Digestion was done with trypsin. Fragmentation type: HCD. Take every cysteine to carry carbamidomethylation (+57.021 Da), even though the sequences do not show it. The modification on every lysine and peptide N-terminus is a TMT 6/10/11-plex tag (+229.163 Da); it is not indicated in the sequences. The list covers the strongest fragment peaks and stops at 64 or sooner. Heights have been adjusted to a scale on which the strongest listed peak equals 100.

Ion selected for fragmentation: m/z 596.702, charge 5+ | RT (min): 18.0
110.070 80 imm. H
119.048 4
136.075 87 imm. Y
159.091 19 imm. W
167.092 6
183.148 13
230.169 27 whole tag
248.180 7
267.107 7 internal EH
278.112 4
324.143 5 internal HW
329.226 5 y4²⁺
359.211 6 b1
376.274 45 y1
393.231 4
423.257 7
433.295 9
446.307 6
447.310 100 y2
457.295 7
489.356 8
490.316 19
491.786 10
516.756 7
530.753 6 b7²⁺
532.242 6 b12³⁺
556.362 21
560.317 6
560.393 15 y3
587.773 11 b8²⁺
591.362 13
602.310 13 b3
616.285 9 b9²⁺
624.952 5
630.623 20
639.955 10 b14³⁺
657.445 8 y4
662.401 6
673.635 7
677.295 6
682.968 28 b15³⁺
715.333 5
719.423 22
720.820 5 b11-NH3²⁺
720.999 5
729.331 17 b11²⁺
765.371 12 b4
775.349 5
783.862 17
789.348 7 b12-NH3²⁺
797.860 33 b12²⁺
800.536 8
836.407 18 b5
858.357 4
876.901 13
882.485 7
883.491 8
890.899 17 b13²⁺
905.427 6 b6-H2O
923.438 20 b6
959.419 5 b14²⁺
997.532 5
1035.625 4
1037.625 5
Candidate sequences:
1) EWGYASHNGPEHWHELYPIAK (prob. 0.99)
Calculated mass: 2978.4870 Da
Intensity explained: 67%
Backbone bonds with an ion: 17 of 20
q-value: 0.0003
Stretches of unproven order: W2-G3, P10-E11, L16-Y17